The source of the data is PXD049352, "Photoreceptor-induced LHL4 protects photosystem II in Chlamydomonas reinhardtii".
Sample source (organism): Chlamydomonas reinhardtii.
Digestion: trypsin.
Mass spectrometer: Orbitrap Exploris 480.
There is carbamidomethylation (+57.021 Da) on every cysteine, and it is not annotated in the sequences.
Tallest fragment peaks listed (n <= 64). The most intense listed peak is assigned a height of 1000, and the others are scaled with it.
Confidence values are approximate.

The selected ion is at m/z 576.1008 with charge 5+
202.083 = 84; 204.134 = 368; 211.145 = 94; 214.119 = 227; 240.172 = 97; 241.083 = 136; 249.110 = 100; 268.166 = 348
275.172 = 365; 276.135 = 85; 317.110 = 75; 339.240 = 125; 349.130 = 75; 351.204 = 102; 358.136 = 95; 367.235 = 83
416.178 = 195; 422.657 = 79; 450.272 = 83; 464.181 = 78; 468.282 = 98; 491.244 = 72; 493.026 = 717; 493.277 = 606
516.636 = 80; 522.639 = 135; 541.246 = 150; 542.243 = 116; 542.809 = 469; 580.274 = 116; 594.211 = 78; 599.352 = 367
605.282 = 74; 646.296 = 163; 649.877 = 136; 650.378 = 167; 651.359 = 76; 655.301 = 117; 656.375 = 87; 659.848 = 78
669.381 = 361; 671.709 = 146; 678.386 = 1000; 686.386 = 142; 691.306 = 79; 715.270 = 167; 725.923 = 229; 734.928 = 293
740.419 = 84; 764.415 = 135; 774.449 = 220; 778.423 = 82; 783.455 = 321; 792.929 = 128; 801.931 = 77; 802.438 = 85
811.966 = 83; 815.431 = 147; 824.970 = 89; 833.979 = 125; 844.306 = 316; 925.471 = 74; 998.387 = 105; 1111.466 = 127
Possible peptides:
  VNSDFQEPGLVTPLGTLLRPLNSEAGK with an aluminium ion in place of three protons (+23.958 Da); the site is not settled (0.90)
Taxon: Chlamydomonas reinhardtii | Observed mass: 2875.468 Da
Explained peaks:
202.083 = 84 (internal NS); 204.134 = 368 (y2); 211.145 = 94 (internal PL); 214.119 = 227 (b2); 240.172 = 97 (unassigned); 241.083 = 136 (unassigned); 249.110 = 100 (unassigned); 268.166 = 348 (internal PGL)
275.172 = 365 (y3); 276.135 = 85 (internal FQ); 317.110 = 75 (unassigned); 339.240 = 125 (unassigned); 349.130 = 75 (unassigned); 351.204 = 102 (unassigned); 358.136 = 95 (unassigned); 367.235 = 83 (internal PGLV)
416.178 = 195 (unassigned); 422.657 = 79 (unassigned); 450.272 = 83 (unassigned); 464.181 = 78 (unassigned); 468.282 = 98 (internal PGLVT); 491.244 = 72 (y5); 493.026 = 717 (unassigned); 493.277 = 606 (unassigned)
516.636 = 80 (unassigned); 522.639 = 135 (y15^3+); 541.246 = 150 (unassigned); 542.243 = 116 (unassigned); 542.809 = 469 (y10^2+); 580.274 = 116 (unassigned); 594.211 = 78 (unassigned); 599.352 = 367 (y11^2+)
605.282 = 74 (unassigned); 646.296 = 163 (unassigned); 649.877 = 136 (y12^2+); 650.378 = 167 (y12^2+ M+1); 651.359 = 76 (unassigned); 655.301 = 117 (unassigned); 656.375 = 87 (unassigned); 659.848 = 78 (unassigned)
669.381 = 361 (y13-H2O^2+); 671.709 = 146 (unassigned); 678.386 = 1000 (y13^2+); 686.386 = 142 (unassigned); 691.306 = 79 (unassigned); 715.270 = 167 (b6); 725.923 = 229 (y14-H2O^2+); 734.928 = 293 (y14^2+)
740.419 = 84 (unassigned); 764.415 = 135 (unassigned); 774.449 = 220 (y15-H2O^2+); 778.423 = 82 (unassigned); 783.455 = 321 (y15^2+); 792.929 = 128 (unassigned); 801.931 = 77 (unassigned); 802.438 = 85 (unassigned)
811.966 = 83 (unassigned); 815.431 = 147 (y8); 824.970 = 89 (y16-H2O^2+); 833.979 = 125 (y16^2+); 844.306 = 316 (b7); 925.471 = 74 (unassigned); 998.387 = 105 (b9); 1111.466 = 127 (b10)